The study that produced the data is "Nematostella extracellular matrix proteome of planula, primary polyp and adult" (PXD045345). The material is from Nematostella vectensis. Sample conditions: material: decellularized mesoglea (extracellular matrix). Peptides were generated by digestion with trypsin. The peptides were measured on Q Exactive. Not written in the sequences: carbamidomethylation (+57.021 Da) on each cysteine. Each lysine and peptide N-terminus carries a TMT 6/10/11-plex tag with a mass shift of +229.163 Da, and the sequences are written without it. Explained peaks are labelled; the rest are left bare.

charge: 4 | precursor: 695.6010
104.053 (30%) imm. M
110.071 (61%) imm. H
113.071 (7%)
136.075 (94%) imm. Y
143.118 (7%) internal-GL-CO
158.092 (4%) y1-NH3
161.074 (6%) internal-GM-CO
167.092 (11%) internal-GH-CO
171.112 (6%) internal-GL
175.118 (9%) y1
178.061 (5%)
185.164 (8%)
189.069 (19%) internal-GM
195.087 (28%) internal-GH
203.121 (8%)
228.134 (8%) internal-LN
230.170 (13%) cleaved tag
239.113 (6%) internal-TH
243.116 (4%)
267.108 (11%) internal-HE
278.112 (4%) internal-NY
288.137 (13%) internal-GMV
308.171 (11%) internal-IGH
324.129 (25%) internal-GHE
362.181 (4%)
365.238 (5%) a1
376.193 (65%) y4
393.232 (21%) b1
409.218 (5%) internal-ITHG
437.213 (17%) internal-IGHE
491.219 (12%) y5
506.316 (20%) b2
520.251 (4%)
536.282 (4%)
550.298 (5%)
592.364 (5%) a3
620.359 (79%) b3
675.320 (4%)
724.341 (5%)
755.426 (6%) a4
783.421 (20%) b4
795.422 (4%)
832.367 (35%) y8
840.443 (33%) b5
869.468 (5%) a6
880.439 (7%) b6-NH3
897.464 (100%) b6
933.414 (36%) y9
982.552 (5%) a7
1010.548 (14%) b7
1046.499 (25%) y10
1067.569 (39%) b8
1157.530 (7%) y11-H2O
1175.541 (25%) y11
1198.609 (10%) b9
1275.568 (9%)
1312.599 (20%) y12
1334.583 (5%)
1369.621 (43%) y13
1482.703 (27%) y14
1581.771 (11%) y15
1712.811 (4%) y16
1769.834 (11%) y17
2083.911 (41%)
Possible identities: {"YLNYGGLGMVIGHEITHGFDGSGR": 0.99}
Chemical formula: C121[13C]4H188N33[15N]O36S
Error: -0.1 ppm
Share of listed intensity explained: 90%
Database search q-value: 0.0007
Protein match: Uncharacterized protein (NEMVEDRAFT_v1g116629, A7SFL4)